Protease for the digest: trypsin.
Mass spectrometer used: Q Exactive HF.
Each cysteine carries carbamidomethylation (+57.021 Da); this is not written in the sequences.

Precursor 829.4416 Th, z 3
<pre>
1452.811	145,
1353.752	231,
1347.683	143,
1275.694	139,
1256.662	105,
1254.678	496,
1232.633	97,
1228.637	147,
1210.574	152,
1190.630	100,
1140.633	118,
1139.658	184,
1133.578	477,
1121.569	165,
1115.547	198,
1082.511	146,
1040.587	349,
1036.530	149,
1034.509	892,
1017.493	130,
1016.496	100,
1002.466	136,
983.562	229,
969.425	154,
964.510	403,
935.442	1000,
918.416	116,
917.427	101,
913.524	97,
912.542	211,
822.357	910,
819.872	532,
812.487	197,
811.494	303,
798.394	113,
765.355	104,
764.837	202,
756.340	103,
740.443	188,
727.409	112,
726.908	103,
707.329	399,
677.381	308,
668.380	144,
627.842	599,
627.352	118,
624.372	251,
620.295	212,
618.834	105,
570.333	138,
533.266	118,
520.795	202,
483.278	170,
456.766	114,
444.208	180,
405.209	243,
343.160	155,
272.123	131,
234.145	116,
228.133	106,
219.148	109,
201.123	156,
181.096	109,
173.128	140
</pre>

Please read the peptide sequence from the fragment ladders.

For the precursor at m/z 829.4416 in charge state 3+, the neutral mass is 2485.303 Da.

Series: y; read from: C-terminus; start: water plus a proton (19.018):
y2 234.145: +215.127 = perhaps K + S (order unknown)
y4 405.209: +171.064 = perhaps G + N (order unknown)
y5 533.266: +128.057 = Q
y6 620.295: +87.029 = S
y7 707.329: +87.034 = S
y8 822.357: +115.028 = D
y9 935.442: +113.085 = L/I
y10 1034.509: +99.067 = V
y11 1133.578: +99.069 = V
y12 1232.633: +99.055 = V
Final y -> MH+: 1253.68 = a stretch that the mass alone does not identify

The b ladder begins at 1.007 (a proton) and is read from the N-terminus:
b(n) 627.352: +626.345 = a stretch that the mass alone does not identify
b(n) 740.443: +113.091 = L/I
b(n) 811.494: +71.051 = A
b(n) 912.542: +101.048 = T
b(n) 983.562: +71.020 = A
b(n) 1040.587: +57.025 = G
b(n) 1139.658: +99.071 = V
b(n) 1254.678: +115.020 = D
b(n) 1353.752: +99.074 = V
b(n) 1452.811: +99.059 = V

These steps get as far as [626.345]LATAGVDVVVLDSSQ[171.064][215.127], leaving the gaps open. Leu and Ile weigh the same, so both are written L.

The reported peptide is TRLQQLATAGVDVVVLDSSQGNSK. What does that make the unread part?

626.345: TRLQQ, 626.350 by calculation
171.064: GN, 171.064 by calculation
215.127: SK, 215.127 by calculation
Peptide mass: 2485.314 Da (calculated).

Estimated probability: 0.99
Marked peaks:
935.442: y9
822.357: y8
1034.509: y10
627.842: b12^2+
1254.678: b12
1133.578: y11
707.329: y7
1040.587: b10
677.381: b13^2+
811.494: b7
405.209: y4
1353.752: b13
983.562: b9
620.295: y6
912.542: b8
520.795: b10^2+
740.443: b6
1139.658: b11
483.278: b9-H2O^2+
343.160: int. AGVD
1452.811: b14
668.380: b13-H2O^2+
1347.683: y13
570.333: b11^2+
272.123: int. GVD
1017.493: y10-NH3
627.352: b5
533.266: y5
918.416: y9-NH3
234.145: y2
456.766: b8^2+
727.409: b14^2+ 13C
228.133: int. AGV
618.834: b12-H2O^2+
726.908: b14^2+
917.427: y9-H2O
1016.496: y10-H2O
1232.633: y12